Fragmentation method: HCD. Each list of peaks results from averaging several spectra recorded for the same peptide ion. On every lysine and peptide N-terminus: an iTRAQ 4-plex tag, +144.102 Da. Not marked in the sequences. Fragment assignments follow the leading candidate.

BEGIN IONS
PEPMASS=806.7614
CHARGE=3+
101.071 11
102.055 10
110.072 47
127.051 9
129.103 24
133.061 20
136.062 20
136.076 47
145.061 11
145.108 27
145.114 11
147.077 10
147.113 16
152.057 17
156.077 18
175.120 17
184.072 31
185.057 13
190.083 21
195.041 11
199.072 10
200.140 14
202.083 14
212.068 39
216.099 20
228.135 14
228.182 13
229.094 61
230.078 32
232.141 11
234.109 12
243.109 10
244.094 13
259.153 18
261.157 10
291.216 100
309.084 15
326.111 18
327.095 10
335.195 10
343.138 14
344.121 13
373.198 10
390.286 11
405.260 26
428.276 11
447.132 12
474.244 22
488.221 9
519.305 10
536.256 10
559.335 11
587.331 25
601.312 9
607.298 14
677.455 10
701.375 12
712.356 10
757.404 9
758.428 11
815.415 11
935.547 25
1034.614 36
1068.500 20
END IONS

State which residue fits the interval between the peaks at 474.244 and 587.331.
Observed difference: 113.087. Matching residue: leucine or isoleucine (L/I). Residue mass: 113.084.

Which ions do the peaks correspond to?
- y1+ +K, 291.216
- y3+ +NK, 677.455
- y5+ +EE, 935.547
- y6+ +V, 1034.614
- b3+ +TNN, 474.244
- b4+ +I, 587.331
- b5+ +N, 701.375
- b6+ +N, 815.415
- a4+, 559.335
- int(NNN), 343.138
- imm(E), 102.055
- whole tag, 145.108

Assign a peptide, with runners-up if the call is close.
TNNINNNNNNIVEENKK
Match probability: 99%

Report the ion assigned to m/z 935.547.
At m/z 935.547: y5+, corresponding to the last 5 residues (EENKK), charge 1+.

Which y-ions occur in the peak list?
y1, y3, y5 and y6.

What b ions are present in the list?
b3, b4, b5 and b6.